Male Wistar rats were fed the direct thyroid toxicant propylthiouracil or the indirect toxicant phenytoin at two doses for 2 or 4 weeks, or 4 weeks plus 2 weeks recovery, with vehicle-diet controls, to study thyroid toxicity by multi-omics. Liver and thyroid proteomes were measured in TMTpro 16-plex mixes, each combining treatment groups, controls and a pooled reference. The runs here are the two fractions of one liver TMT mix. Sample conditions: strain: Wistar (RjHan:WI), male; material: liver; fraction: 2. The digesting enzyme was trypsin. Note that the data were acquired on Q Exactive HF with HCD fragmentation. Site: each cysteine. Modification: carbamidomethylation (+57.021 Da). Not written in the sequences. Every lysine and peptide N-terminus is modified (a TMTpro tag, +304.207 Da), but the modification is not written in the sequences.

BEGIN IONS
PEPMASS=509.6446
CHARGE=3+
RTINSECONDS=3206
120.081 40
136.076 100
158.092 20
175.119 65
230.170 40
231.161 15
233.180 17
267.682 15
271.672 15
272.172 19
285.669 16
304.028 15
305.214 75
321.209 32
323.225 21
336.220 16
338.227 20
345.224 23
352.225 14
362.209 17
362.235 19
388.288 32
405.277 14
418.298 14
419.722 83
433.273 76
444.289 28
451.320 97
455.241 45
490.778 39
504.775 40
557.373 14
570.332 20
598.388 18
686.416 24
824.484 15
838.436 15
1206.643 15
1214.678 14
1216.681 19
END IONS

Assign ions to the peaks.
451.320 y(1), 598.388 y(2), 824.484 y(4), 231.161 b(1) 2+, 352.225 b(3) 2+, 557.373 b(2)-NH3, 686.416 b(3)-NH3, 120.081 immonium F, 305.214 intact tag

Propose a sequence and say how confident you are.
RLEPEFK (high)